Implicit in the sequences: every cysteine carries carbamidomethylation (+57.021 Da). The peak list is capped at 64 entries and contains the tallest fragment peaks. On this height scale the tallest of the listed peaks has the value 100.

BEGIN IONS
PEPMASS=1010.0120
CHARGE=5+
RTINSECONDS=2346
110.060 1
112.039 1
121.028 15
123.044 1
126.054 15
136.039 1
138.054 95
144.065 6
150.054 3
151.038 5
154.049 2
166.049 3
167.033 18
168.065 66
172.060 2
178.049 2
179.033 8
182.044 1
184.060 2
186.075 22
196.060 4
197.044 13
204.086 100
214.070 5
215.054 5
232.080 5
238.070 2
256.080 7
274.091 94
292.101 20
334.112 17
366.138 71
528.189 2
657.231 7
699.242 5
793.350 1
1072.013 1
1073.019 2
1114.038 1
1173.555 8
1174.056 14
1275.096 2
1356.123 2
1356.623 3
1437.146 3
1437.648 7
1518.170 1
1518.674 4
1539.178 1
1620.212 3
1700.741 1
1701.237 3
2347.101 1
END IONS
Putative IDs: none found
Precursor neutral mass: 5045.024 Da

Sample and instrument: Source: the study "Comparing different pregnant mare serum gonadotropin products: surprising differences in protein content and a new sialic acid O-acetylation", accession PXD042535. The sample was prepared from Equus caballus. The sample: material: pregnant mare serum gonadotropin product; product: company B. For digestion, trypsin was used. Analysis was carried out on Q Exactive.